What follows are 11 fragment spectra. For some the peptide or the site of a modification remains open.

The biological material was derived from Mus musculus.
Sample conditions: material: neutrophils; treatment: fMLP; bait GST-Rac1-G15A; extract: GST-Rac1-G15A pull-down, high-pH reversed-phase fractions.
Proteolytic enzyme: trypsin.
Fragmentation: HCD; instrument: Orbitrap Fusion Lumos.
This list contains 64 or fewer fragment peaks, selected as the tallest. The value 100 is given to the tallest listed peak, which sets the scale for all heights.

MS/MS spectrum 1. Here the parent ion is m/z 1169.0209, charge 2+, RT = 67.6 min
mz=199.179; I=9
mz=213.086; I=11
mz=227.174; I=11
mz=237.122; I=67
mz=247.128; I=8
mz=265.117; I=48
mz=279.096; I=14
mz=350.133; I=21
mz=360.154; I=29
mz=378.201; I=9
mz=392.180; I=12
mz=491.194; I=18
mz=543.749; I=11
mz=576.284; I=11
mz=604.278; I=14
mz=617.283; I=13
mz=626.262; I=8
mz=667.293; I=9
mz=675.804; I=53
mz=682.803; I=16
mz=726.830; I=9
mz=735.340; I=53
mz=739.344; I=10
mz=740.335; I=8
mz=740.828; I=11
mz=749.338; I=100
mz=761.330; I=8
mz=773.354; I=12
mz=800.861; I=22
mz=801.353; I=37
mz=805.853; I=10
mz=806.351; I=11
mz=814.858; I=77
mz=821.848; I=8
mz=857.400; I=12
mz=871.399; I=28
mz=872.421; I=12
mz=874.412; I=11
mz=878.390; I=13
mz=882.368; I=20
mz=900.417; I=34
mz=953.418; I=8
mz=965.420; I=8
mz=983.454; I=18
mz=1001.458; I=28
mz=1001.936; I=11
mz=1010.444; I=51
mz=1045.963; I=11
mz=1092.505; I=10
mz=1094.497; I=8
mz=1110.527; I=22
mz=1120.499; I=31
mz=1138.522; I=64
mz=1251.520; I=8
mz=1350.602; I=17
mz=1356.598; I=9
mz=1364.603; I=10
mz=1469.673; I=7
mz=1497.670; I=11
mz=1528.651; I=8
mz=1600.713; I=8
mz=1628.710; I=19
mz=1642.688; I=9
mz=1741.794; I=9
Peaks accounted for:
247.128  y2 +LD
265.117  b2 +TY
378.201  b3 +L
801.353  b7
900.417  b8 +V
1001.458  b9 +T
1138.522  b10 +H
1350.602  b12 +PD
675.804  b12^2
1497.670  b13 +F
749.338  b13^2
1628.710  b14 +M
814.858  b14^2
1741.794  b15 +L
871.399  b15^2
1010.444  b17^2 +YD
1045.963  b18^2 +A
983.454  b9-H2O
667.293  b12-NH3^2
740.335  b13-H2O^2
740.828  b13-NH3^2
805.853  b14-H2O^2
806.351  b14-NH3^2
1001.936  b17-NH3^2
237.122  a2
773.354  a7
872.421  a8
1110.527  a10
1469.673  a13
1600.713  a14
213.086  internal-PD
279.096  internal-YD
350.133  internal-YDA
360.154  internal-PDF
392.180  internal-LYD
491.194  internal-PDFM
604.278  internal-PDFML
Interpretation: TYLNGDHVTHPDFMLYDALD
Probability: 99%
Close rivals: -
Modified residues: none | Elemental formula: C105H149N25O34S | Precursor mass error: -6.3 ppm

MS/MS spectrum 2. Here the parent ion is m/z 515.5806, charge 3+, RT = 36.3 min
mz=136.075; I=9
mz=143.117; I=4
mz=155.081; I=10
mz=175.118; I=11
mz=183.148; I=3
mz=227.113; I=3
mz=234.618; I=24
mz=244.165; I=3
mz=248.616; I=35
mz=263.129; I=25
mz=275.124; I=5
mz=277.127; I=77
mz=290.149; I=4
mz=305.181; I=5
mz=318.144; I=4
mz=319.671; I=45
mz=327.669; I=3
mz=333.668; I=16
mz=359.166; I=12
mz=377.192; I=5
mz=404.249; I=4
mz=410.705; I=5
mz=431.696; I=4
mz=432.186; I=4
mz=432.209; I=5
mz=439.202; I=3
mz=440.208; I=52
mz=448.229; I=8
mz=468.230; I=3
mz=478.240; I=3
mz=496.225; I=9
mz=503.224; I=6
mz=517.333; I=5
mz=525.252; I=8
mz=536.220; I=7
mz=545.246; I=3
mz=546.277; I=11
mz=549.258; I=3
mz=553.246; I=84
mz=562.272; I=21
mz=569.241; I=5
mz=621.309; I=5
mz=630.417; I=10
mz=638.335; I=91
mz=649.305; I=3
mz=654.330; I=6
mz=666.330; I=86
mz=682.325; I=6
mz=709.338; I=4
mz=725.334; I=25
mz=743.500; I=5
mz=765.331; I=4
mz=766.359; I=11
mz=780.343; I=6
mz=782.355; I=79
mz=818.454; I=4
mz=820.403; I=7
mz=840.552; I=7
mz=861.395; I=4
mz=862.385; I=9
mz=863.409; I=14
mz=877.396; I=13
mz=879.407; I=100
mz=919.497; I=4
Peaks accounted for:
175.118  y1 +R
377.192  y2 +W(+15.99)
448.229  y3 +A
562.272  y4 +N
725.334  y5 +Y
782.355  y6 +G
879.407  y7 +P
440.208  y7^2
359.166  b3 +SRD
496.225  b4 +H
248.616  b4^2
553.246  b5 +G
277.127  b5^2
666.330  b6 +L
333.668  b6^2
820.403  b8 +PG
410.705  b8^2
549.258  b10^2 +YN
545.246  y4-NH3
765.331  y6-NH3
862.385  y7-NH3
431.696  y7-NH3^2
227.113  b2-NH3
536.220  b5-NH3
649.305  b6-NH3
468.230  a4
525.252  a5
638.335  a6
155.081  internal-PG
318.144  internal-PGY
432.186  internal-PGYN
503.224  internal-PGYNA
136.075  imm Y
Interpretation: SRDHGLPGYNAW(+15.99)R
Probability: 90%
Close rivals: -
Modified residues: oxidation on W12 | Elemental formula: C67H97N23O20 | Precursor mass error: -5.2 ppm

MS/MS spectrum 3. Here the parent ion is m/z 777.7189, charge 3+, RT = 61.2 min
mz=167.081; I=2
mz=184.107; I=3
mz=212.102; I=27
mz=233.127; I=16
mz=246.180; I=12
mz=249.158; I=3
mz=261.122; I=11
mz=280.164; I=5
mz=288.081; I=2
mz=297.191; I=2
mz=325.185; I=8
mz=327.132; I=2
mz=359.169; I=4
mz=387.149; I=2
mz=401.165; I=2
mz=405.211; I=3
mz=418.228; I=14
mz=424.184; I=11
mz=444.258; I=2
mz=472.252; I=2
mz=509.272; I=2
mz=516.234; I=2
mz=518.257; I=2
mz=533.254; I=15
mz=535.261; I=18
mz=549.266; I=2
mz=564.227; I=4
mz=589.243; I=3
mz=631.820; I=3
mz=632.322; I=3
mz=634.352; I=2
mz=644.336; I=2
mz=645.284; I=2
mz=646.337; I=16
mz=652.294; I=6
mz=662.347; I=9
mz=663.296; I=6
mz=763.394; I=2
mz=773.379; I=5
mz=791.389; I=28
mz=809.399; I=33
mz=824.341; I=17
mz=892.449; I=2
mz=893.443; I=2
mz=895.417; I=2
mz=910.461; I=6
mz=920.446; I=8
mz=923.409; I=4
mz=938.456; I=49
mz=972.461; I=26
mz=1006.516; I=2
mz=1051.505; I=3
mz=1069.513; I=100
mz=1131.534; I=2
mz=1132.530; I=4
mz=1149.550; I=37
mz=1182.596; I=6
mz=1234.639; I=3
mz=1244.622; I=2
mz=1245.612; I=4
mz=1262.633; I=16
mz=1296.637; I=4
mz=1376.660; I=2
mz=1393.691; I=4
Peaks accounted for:
246.180  y2 +VK
418.228  y4 +GD
533.254  y5 +D
646.337  y6 +I
809.399  y7 +Y
972.461  y8 +Y
1069.513  y9 +P
535.261  y9^2
1182.596  y10 +L
1296.637  y11 +N
1393.691  y12 +P
405.211  b3 +KFE
549.266  b5 +SG
662.347  b6 +L
791.389  b7 +E
938.456  b8 +F
518.257  b9^2 +P
1149.550  b10 +N
1262.633  b11 +L
631.820  b11^2
1051.505  y9-H2O
1376.660  y12-NH3
644.336  b6-H2O
773.379  b7-H2O
1131.534  b10-H2O
1132.530  b10-NH3
1244.622  b11-H2O
1245.612  b11-NH3
634.352  a6
763.394  a7
910.461  a8
1234.639  a11
184.107  internal-PN-CO
212.102  internal-PN
233.127  internal-PY-CO
261.122  internal-PY
288.081  internal-DGD
325.185  internal-PNL
327.132  internal-YY
359.169  internal-FPN
387.149  internal-DGDV
401.165  internal-IDGD
424.184  internal-PYY
472.252  internal-FPNL
652.294  internal-PYYID
632.322  b11^2 M+1
Interpretation: KFESGLEFPNLPYYIDGDVK
Probability: 75%
Close rivals: -

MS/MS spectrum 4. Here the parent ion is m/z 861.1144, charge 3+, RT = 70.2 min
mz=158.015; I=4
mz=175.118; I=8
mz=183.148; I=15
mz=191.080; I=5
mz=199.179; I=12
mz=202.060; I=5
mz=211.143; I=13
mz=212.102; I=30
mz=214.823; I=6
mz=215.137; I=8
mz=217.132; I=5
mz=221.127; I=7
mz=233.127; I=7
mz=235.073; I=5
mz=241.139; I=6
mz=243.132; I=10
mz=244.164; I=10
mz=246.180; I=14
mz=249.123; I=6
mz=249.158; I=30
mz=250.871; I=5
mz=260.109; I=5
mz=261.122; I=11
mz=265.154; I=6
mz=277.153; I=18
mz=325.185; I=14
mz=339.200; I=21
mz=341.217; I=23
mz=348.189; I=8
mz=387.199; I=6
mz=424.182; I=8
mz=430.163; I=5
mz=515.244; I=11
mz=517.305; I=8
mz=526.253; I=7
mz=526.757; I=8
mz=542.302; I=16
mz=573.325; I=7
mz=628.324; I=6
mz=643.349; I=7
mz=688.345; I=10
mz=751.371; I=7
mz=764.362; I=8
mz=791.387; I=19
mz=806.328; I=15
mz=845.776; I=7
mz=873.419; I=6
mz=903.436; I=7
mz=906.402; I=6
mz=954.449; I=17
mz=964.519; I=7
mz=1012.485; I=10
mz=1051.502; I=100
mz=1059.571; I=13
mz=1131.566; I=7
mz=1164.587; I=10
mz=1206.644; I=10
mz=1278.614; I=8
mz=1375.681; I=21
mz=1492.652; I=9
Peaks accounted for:
246.180  y2 +VK
515.244  y5 +DGD(-18.01)
628.324  y6 +I
791.387  y7 +Y
954.449  y8 +Y
1051.502  y9 +P
526.253  y9^2
1164.587  y10 +L
1375.681  y12 +PN
688.345  y12^2
1059.571  b9
1206.644  b10 +F
325.185  y3-H2O
249.123  y5-H2O^2
643.349  b11-H2O^2
424.182  internal-PYY
526.757  y9^2 M+1
Interpretation: NKKFELGLEFPNLPYYIDGD(-18.01)VK
Probability: 20%
Close rivals: NKKFELGLEFPNLPYYID(-18.01)GDVK (20%)

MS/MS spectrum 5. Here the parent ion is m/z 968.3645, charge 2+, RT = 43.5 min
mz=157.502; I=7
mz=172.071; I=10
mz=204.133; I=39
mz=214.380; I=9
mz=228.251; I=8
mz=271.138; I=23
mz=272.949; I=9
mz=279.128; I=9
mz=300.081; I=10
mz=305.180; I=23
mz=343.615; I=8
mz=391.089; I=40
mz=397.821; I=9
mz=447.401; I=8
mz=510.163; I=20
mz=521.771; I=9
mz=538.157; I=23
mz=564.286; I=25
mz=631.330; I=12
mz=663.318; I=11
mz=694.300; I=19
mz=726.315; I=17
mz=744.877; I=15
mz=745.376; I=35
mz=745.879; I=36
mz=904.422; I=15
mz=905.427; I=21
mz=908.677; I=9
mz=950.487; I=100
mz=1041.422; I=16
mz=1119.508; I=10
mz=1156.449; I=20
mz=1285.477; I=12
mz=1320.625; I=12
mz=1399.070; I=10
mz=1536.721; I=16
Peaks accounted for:
204.133  y2 +GK
305.180  y3 +T
726.315  y6 +RNC(+47.98)
1041.422  y9 +GEE
1156.449  y10 +D
1285.477  y11 +E
391.089  b3 +DC(+57.02)D
538.157  b4 +F
510.163  a4
Interpretation: DC(+57.02)DFLEDGEERNC(+47.98)TGK
Probability: 85%
Close rivals: -
Modified residues: carbamidomethylation on C2 and trioxidation on C13 | Elemental formula: C74H114N22O35S2 | Precursor mass error: -5.9 ppm

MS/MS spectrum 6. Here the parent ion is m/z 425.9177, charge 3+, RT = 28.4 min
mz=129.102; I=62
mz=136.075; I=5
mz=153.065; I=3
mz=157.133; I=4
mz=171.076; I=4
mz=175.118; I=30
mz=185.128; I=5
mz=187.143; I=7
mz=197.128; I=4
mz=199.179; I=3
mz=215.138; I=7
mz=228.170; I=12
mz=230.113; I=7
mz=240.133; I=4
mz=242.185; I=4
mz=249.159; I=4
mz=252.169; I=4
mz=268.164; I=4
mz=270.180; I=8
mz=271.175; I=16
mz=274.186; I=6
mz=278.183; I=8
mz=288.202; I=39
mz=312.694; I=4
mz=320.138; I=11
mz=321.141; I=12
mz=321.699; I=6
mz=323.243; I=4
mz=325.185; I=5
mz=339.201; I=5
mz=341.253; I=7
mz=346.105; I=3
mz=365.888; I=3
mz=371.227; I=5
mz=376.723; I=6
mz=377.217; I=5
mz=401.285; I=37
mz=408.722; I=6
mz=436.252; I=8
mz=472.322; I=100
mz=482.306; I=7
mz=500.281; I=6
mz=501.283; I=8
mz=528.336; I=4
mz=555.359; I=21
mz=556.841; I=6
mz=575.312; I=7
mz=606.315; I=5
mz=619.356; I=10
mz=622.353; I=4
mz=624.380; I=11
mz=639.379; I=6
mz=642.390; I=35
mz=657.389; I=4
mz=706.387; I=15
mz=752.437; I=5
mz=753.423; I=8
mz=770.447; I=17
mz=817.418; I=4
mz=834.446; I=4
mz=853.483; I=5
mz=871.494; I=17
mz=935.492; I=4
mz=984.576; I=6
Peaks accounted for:
175.118  y1 +R
288.202  y2 +I
401.285  y3 +I
472.322  y4 +A
619.356  y5 +M(+15.99)
706.387  y6 +S
834.446  y7 +Q
935.492  y8 +T
228.170  b2 +VK
341.253  b3 +L
657.389  b6 +TQS
271.175  y2-NH3
555.359  y5-CH4SO
642.390  y6-CH4SO
770.447  y7-CH4SO
817.418  y7-NH3
408.722  y7-H2O^2
871.494  y8-CH4SO
984.576  y9-CH4SO
323.243  b3-H2O
639.379  b6-H2O
157.133  internal-AI-CO
185.128  internal-AI
187.143  internal-LT-CO
197.128  internal-LT-H2O
215.138  internal-LT
230.113  internal-TQ
242.185  internal-KL
Interpretation: VKLTQSM(+15.99)AIIR
Probability: 99%
Close rivals: -
Modified residues: oxidation on M7 | Elemental formula: C55H102N16O16S | Precursor mass error: -5.3 ppm

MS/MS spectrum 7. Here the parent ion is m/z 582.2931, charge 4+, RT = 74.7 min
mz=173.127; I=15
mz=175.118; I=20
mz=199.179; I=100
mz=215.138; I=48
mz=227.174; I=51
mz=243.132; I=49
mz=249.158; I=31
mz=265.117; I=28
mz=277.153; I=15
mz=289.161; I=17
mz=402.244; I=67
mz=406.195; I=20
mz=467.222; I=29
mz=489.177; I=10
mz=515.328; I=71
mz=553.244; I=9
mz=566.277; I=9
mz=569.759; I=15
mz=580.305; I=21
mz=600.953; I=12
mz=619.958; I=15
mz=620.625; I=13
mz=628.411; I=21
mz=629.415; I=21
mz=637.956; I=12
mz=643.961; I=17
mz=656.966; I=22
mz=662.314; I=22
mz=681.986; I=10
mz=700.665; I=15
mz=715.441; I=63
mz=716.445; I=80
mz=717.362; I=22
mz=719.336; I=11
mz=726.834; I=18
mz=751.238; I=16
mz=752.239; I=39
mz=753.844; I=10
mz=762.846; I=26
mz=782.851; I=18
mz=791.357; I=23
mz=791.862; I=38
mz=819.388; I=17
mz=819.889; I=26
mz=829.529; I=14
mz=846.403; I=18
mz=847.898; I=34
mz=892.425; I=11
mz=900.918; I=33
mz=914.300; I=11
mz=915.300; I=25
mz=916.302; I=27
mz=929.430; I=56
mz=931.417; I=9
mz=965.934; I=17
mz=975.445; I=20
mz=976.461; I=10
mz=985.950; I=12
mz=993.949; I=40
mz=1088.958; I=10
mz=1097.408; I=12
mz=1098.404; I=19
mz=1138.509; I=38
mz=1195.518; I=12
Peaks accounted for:
175.118  y1 +R
467.222  y3 +YE
580.305  y4 +L
717.362  y5 +H
846.403  y6 +E
975.445  y7 +E
1138.509  y8 +Y
569.759  y8^2
662.314  y9^2 +K(+57.02)
726.834  y10^2 +E
791.357  y11^2 +E
847.898  y12^2 +L
929.430  y13^2 +Y
619.958  y13^3
993.949  y14^2 +E
700.665  y15^3 +L
227.174  b2 +LL
782.851  y11-NH3^2
199.179  a2
406.195  internal-LEY
791.862  y11^2 M+1
Interpretation: LLLEYLEEK(+57.02)YEEHLYER
Probability: 90%
Close rivals: -
Modified residues: carbamidomethylation on K9 | Elemental formula: C107H160N24O34 | Precursor mass error: -4.1 ppm

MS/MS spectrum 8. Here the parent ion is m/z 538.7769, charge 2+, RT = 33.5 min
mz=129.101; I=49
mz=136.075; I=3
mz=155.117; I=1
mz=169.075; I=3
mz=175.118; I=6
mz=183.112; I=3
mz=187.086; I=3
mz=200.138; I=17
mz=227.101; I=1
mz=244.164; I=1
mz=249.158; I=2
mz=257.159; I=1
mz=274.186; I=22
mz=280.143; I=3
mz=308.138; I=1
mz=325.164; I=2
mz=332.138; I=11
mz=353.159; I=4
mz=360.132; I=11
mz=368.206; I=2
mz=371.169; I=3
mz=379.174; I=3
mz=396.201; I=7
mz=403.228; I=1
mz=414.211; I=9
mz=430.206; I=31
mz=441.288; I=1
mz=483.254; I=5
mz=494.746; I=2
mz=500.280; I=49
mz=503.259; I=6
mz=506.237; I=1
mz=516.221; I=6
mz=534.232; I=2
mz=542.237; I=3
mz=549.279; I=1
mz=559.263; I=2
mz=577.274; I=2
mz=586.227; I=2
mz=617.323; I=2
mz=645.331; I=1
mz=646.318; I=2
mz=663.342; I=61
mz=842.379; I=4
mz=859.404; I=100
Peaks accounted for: -
Interpretation: none found

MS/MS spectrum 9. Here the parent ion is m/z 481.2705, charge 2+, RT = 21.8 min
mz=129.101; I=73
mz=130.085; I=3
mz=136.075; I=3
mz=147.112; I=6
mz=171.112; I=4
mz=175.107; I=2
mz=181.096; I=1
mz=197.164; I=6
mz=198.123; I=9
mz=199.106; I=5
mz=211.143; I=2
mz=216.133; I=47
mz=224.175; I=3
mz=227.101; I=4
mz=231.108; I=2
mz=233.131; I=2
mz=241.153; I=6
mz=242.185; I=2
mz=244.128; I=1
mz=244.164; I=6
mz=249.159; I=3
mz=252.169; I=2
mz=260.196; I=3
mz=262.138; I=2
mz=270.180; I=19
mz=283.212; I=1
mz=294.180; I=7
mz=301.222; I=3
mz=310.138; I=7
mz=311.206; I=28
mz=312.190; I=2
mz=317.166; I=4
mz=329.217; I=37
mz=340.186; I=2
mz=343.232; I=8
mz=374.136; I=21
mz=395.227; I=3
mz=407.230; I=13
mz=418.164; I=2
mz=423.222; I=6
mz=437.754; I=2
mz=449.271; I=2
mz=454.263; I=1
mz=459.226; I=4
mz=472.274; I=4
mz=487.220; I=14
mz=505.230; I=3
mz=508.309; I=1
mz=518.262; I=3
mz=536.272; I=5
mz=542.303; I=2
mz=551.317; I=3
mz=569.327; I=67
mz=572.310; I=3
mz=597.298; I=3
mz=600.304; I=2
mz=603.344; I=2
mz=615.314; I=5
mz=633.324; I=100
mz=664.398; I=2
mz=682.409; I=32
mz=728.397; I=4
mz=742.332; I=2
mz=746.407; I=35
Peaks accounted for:
147.112  y1 +K
260.196  y2 +L
407.230  y3 +M(+15.99)
536.272  y4 +E
633.324  y5 +P
317.166  y5^2
746.407  y6 +L
437.754  y7^2 +K
216.133  b2 +SK
329.217  b3 +L
129.101  y1-H2O
130.085  y1-NH3
242.185  y2-H2O
343.232  y3-CH4SO
472.274  y4-CH4SO
518.262  y4-H2O
569.327  y5-CH4SO
615.314  y5-H2O
682.409  y6-CH4SO
728.397  y6-H2O
198.123  b2-H2O
199.106  b2-NH3
311.206  b3-H2O
312.190  b3-NH3
301.222  a3
449.271  precursor-CH4SO^2
211.143  internal-LP
227.101  internal-PE
340.186  internal-LPE
374.136  internal-PEM(+15.99)
487.220  internal-LPEM(+15.99)
Interpretation: SKLPEM(+15.99)LK
Probability: 99%
Close rivals: -
Modified residues: oxidation on M6 | Elemental formula: C42H76N10O13S | Precursor mass error: -5.1 ppm

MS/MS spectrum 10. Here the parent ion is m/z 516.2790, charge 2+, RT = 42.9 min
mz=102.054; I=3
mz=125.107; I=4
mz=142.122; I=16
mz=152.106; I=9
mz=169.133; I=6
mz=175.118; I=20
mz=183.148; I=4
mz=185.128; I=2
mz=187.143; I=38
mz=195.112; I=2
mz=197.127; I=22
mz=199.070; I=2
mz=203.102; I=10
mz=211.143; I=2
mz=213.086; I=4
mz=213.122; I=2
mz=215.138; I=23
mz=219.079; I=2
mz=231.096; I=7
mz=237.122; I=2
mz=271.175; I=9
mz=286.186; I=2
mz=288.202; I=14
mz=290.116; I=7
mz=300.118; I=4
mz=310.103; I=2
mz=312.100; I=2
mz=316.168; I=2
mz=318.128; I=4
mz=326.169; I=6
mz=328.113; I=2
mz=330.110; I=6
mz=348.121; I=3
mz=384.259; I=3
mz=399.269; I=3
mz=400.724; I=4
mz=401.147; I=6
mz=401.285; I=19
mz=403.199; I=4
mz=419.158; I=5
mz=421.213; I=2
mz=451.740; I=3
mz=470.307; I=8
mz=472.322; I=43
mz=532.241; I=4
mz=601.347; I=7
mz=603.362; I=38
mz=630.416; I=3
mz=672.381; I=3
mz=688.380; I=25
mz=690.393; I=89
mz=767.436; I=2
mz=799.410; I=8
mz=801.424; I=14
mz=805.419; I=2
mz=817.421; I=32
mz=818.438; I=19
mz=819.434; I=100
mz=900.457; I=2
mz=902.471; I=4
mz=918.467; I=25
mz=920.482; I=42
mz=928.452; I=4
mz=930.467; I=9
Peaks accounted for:
175.118  y1 +R
288.202  y2 +I
401.285  y3 +I
472.322  y4 +A
817.421  y7 +Q(-17.03)SM(+15.99)
918.467  y8 +T
215.138  b2 +LT
326.169  b3 +Q(-17.03)
271.175  y2-NH3
384.259  y3-NH3
688.380  y6-H2O
799.410  y7-H2O
900.457  y8-H2O
197.127  b2-H2O
187.143  a2
300.118  internal-TQ(-17.03)S
Interpretation: LTQ(-17.03)SM(+15.99)AIIR
Probability: 75%
Close rivals: -

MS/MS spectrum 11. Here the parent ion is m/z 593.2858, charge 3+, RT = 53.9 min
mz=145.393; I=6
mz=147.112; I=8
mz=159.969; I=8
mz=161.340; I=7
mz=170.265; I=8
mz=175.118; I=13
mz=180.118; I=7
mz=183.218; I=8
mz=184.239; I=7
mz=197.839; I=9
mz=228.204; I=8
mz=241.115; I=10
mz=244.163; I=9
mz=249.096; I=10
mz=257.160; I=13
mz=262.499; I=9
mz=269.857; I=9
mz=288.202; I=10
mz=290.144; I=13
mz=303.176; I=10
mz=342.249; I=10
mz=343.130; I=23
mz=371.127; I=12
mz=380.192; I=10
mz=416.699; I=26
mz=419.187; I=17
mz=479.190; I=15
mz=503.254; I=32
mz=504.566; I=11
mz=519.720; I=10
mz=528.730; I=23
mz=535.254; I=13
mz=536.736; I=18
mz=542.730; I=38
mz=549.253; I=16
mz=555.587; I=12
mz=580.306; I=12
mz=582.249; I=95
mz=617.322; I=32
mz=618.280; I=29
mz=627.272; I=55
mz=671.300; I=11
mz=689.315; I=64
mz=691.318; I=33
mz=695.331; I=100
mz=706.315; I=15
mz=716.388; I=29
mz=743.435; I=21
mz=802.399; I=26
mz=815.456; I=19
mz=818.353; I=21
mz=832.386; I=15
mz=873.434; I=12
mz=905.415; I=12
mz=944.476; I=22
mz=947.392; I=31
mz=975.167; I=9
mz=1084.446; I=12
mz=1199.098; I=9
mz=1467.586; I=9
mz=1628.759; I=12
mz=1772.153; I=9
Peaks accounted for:
175.118  y1 +R
303.176  y2 +Q
503.254  y4 +AE
618.280  y5 +D
689.315  y6 +A
802.399  y7 +I
873.434  y8 +A
944.476  y9 +A
257.160  b2 +KQ
479.190  b4 +C(+47.98)A
706.315  b6 +NL
905.415  b8 +QA
671.300  y6-H2O
Interpretation: KQC(+47.98)ANLQAAIADAEQR
Probability: 85%
Close rivals: -
Modified residues: trioxidation on C3 | Elemental formula: C70H120N24O28S | Precursor mass error: -3.9 ppm